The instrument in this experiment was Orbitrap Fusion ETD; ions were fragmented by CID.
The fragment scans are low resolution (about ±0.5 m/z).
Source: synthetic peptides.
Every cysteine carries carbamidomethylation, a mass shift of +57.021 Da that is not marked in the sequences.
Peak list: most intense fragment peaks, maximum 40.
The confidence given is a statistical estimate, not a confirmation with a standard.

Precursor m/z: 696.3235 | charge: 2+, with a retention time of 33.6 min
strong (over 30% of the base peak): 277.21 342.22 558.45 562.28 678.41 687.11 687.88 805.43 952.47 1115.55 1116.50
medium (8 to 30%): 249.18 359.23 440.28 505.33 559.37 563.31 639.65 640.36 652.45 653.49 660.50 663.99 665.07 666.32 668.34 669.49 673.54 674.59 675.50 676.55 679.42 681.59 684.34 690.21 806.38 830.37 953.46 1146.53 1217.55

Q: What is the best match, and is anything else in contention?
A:
#1 IYYFDQGCVAR, probability 0.99

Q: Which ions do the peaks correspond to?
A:
y4	505.33
y5	562.28
y7	805.43
y8	952.47
y9	1115.55
y9^2	558.45
b2	277.21
b3	440.28
b6	830.37
b9	1146.53
b10	1217.55
b5-H2O	684.34
a2	249.18
parent-H2O^2	687.11
y5 13C	563.31
y7 13C	806.38
y8 13C	953.46
y9 13C	1116.50

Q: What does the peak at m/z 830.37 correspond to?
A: m/z 830.37 is assigned as b6, that is, the first 6 residues (IYYFDQ), charge 1+.

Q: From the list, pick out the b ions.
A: b2, b3, b6, b9 and b10.

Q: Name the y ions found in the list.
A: y4, y5, y7, y8 and y9.